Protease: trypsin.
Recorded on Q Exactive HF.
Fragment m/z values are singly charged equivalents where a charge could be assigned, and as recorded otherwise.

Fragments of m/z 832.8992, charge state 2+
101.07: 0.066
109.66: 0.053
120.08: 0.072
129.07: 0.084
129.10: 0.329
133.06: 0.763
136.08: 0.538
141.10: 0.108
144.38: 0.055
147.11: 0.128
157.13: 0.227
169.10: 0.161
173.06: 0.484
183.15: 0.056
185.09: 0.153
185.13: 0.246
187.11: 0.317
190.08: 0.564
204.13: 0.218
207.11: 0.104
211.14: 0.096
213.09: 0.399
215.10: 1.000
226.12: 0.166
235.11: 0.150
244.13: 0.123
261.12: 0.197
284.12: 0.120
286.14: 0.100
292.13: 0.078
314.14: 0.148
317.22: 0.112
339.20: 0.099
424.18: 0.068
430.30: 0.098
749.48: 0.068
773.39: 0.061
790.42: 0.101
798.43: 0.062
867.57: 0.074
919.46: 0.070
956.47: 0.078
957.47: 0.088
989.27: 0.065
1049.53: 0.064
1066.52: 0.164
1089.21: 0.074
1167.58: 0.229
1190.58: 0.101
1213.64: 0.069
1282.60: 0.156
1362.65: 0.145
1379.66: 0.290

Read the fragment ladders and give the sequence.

The precursor appears at m/z 832.8992 with charge 2+; its neutral mass is 1663.784 Da.

y fragments, read from the C-terminus, starting with one water and one proton (19.018):
y1 133.06: +114.04 = N
y2 190.08: +57.02 = G
y3 261.12: +71.04 = A
y4 424.18: +163.06 = Y
y(n) 790.42: +366.24 = a gap (residues unknown)
y(n) 919.46: +129.04 = E
y(n) 1066.52: +147.06 = F
y(n) 1167.58: +101.06 = T
y(n) 1282.60: +115.02 = D
y(n) 1379.66: +97.06 = P
What is left from the last y ion to MH+: 285.13 = a gap that may be E + R, or V + W (this step gives no order)

Series: b; read from: N-terminus; start: a proton (1.007):
b2 215.10: +214.09 = a gap that may be D + V (this step gives no order)
b3 286.14: +71.04 = A

What the steps support is (214.09 Da)APDTFE(366.24 Da)YAGN; they leave the rest open.

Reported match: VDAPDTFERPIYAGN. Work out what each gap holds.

214.09: VD, 214.095 by calculation
366.24: RPI, 366.238 by calculation
Whole peptide: calculated 1663.784 Da, measured 1663.784.

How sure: firm, 99%
Annotation:
- internal-AG-CO, 101.07
- immonium F, 120.08
- internal-AG, 129.07
- y1, 133.06
- immonium Y, 136.08
- internal-AP-CO, 141.10
- internal-AP, 169.10
- y2-NH3, 173.06
- internal-PI-CO, 183.15
- internal-PD-CO, 185.09
- a2, 187.11
- y2, 190.08
- internal-YA-CO, 207.11
- internal-PI, 211.14
- internal-PD, 213.09
- b2, 215.10
- internal-YA, 235.11
- y3, 261.12
- internal-DAP, 284.12
- b3, 286.14
- internal-YAG, 292.13
- internal-PDT, 314.14
- y4, 424.18
- y7-NH3, 773.39
- y7, 790.42
- y8, 919.46
- y9, 1066.52
- y10, 1167.58
- y11, 1282.60
- y12-NH3, 1362.65
- y12, 1379.66